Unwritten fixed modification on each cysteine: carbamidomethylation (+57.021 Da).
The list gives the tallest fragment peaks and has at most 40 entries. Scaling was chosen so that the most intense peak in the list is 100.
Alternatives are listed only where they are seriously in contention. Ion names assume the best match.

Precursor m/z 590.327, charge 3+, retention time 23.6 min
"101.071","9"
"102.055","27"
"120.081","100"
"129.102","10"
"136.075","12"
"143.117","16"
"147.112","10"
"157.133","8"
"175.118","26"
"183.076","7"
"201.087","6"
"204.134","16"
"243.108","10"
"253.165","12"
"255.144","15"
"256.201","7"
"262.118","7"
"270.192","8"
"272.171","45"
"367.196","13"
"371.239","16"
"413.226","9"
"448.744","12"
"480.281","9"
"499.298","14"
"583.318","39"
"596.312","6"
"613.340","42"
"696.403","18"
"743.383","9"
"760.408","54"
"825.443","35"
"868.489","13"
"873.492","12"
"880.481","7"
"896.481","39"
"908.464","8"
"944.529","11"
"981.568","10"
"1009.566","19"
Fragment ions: 175.118 -> y1 +R, 272.171 -> y2 +P, 371.239 -> y3 +V, 499.298 -> y4 +Q, 613.340 -> y5 +N, 760.408 -> y6 +F, 873.492 -> y7 +L, 944.529 -> y8 +A, 270.192 -> b2 +LR, 583.318 -> b5 +PTD, 696.403 -> b6 +I, 825.443 -> b7 +E, 413.226 -> b7++, 896.481 -> b8 +A, 448.744 -> b8++, 1009.566 -> b9 +L, 255.144 -> y2-NH3, 596.312 -> y5-NH3, 743.383 -> y6-NH3, 253.165 -> b2-NH3, 868.489 -> a8, 981.568 -> a9, 183.076 -> int EA-H2O, 201.087 -> int EA, 243.108 -> int NQ, 262.118 -> int FN, 101.071 -> imm. Q, 102.055 -> imm. E, 120.081 -> imm. F
Candidate sequences: {"LRPTDIEALFNQVPR": "99%"}
Theoretical neutral mass: 1767.9632 Da; Share of listed intensity explained: 84%; Bond coverage: 11 of 14; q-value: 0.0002; Measured neutral mass: 1767.959 Da

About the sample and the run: Enzymatic digestion was performed using trypsin. These are HCD spectra acquired on Q Exactive HF.